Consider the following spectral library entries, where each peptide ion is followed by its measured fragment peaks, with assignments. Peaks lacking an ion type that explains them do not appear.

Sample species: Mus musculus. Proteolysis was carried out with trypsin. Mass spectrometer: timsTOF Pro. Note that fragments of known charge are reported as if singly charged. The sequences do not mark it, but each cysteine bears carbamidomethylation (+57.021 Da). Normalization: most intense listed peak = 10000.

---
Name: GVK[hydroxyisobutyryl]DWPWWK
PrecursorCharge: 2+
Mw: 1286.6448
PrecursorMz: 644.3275
data:
- [333.191, 1090, "y2"]
- [486.261, 322, "b4"]
- [519.268, 850, "y3"]
- [557.282, 823, "y7-H2O^2+"]
- [616.323, 3259, "y4"]
- [672.338, 710, "b5"]
- [769.381, 439, "b6"]
- [802.413, 298, "y5"]
- [917.433, 2111, "y6"]
- [937.449, 246, "b7-H2O"]
- [1114.545, 545, "y7-NH3"]
- [1131.559, 10000, "y7"]
- [1141.543, 508, "b8"]
Confidence: probable, 90%

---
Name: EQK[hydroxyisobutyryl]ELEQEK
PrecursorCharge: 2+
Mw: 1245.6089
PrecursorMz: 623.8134
data:
- [258.109, 111, "b2"]
- [404.214, 202, "y3"]
- [454.228, 576, "b3-H2O"]
- [472.243, 110, "b3"]
- [495.258, 144, "y7^2+"]
- [533.257, 508, "y4"]
- [583.272, 567, "b4-H2O"]
- [646.342, 864, "y5"]
- [696.355, 538, "b5-H2O"]
- [757.370, 185, "y6-H2O"]
- [775.382, 1055, "y6"]
- [825.398, 218, "b6-H2O"]
- [989.517, 818, "y7"]
- [1246.615, 10000, "precursor"]
Confidence: probable, 90%

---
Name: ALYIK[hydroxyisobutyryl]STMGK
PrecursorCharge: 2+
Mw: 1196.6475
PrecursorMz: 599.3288
data:
- [348.190, 1073, "b3"]
- [436.219, 528, "y4"]
- [461.273, 664, "b4"]
- [523.252, 1854, "y5"]
- [675.406, 813, "b5"]
- [737.385, 5781, "y6"]
- [850.469, 4222, "y7"]
- [1013.534, 10000, "y8"]
- [1126.613, 1115, "y9"]
- [1197.655, 3289, "precursor"]
Confidence: probable, 90%